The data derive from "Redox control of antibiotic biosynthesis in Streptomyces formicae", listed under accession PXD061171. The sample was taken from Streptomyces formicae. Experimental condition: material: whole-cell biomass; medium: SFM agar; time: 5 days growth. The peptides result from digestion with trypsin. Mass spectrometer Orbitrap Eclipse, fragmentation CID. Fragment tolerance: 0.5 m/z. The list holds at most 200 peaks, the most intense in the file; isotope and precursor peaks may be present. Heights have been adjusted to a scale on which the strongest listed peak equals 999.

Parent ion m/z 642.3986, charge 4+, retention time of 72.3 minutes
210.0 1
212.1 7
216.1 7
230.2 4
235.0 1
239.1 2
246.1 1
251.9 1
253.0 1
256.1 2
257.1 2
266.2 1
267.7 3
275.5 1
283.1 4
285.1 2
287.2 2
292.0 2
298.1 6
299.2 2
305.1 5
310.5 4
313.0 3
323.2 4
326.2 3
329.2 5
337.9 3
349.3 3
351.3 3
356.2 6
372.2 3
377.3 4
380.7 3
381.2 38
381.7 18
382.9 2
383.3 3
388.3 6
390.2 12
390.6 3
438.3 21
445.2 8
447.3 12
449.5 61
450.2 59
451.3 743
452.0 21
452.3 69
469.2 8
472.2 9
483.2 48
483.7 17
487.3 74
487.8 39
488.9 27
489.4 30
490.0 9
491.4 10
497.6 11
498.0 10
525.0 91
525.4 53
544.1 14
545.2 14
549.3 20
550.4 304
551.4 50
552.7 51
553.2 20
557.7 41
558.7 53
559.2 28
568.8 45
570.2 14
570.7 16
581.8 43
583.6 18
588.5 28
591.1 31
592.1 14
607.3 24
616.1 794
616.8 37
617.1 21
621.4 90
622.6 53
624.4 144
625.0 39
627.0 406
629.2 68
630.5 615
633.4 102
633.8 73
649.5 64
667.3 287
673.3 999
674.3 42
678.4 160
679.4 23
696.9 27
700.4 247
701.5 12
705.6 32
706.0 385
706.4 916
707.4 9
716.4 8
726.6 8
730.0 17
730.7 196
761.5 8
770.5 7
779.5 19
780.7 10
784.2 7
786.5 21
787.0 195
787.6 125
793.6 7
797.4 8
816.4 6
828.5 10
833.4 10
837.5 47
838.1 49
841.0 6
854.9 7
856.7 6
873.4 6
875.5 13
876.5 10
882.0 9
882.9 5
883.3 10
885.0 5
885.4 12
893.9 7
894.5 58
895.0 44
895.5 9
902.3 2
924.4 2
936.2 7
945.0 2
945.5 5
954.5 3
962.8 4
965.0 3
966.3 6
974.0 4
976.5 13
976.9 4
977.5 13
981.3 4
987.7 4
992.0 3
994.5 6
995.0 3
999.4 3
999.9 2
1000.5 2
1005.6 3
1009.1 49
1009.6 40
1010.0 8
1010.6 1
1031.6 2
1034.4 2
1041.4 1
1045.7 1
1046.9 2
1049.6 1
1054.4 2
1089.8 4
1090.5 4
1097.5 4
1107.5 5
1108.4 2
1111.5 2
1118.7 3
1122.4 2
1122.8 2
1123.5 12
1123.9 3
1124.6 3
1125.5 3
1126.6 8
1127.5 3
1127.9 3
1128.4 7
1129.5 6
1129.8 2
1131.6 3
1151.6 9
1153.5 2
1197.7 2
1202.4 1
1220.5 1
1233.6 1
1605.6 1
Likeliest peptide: [TMTpro]-DIK[TMTpro]PANVIITNTGAVK[TMTpro], very high, 99%
Chemical formula: C97[13C]21H203N23[15N]6O32
Calculated mass: 2565.5676 Da
Error: -0.9 ppm
Protein: non-specific serine/threonine protein kinase (KY5_4130, A0A291QC53)
Organism: Streptomyces formicae
Measured neutral mass: 2565.565 Da
Stretches of unproven order: D1-N6, V7-I8
Interpreted peaks: 451.3: y1 | 550.4: y2 | 551.4: y2 M+1 | 621.4: y3 | 624.4: b6++ | 678.4: y4 | 679.4: y4 M+1 | 730.7: b8++ | 787.0: b9++ | 837.5: b10++ | 894.5: b11++